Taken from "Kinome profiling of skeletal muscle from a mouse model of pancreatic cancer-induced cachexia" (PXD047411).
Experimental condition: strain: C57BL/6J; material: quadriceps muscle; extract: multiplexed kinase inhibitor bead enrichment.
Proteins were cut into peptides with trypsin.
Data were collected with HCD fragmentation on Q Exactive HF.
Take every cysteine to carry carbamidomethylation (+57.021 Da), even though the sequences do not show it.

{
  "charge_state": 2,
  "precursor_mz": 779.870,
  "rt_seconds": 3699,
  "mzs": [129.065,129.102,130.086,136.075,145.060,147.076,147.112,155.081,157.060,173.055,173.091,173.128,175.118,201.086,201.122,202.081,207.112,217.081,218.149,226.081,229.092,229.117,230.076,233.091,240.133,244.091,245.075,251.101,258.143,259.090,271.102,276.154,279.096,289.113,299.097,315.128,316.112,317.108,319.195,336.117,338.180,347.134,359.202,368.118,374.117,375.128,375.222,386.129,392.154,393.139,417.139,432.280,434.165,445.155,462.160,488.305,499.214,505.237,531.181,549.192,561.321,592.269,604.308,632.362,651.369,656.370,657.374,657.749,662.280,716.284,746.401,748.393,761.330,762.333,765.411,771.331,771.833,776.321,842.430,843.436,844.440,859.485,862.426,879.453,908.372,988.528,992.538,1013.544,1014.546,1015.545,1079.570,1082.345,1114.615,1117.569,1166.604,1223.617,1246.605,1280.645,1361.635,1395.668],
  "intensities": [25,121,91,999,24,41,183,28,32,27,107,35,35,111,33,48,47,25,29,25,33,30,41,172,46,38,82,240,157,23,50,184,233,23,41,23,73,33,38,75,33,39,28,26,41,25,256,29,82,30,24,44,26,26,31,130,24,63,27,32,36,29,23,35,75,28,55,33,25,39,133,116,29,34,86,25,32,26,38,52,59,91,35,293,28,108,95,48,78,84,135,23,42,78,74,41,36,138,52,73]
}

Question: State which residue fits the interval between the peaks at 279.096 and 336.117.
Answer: Here the gap is 57.021, a match for glycine (G) with its residue mass of 57.021.

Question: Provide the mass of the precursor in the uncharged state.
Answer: Take the m/z, subtract 1.00728, multiply what remains by 2, and you get 1557.725 Da.

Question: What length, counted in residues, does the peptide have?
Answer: It has 14 residues.

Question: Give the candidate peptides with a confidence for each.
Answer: {"YDGGSSINNYIVEK": "very strong, 99%"}

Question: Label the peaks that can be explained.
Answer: 129.10 (y(1)-H2O); 130.09 (y(1)-NH3); 136.08 (immonium Y); 145.06 (int. GS); 147.11 (y(1)); 173.06 (int. DG); 173.13 (int. SI-CO); 201.12 (int. SI); 202.08 (int. GGS); 229.09 (int. NN); 229.12 (int. VE); 230.08 (int. DGG); 251.10 (a(2)); 258.14 (y(2)-H2O); 276.15 (y(2)); 279.10 (b(2)); 289.11 (int. GGSS); 317.11 (int. DGGS); 336.12 (b(3)); 375.13 (b(4)-H2O); 375.22 (y(3)); 392.15 (int. NNY); 393.14 (b(4)); 462.16 (b(5)-H2O); 488.31 (y(4)); 505.24 (int. INNY); 549.19 (b(6)-H2O); 651.37 (y(5)); 662.28 (b(7)-H2O); 765.41 (y(6)); 776.32 (b(8)-H2O); 862.43 (y(7)-NH3); 879.45 (y(7)); 908.37 (b(9)); 992.54 (y(8)); 1079.57 (y(9)); 1166.60 (y(10)); 1223.62 (y(11)); 1280.65 (y(12)); 1395.67 (y(13))

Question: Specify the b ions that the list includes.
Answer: b2, b3, b4 and b9.

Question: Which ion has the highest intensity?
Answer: Ion: immonium Y. m/z: 136.075. Corresponds to the immonium ion of tyrosine.

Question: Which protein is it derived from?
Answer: Titin (Ttn, A2ASS6), residues 24056 to 24069.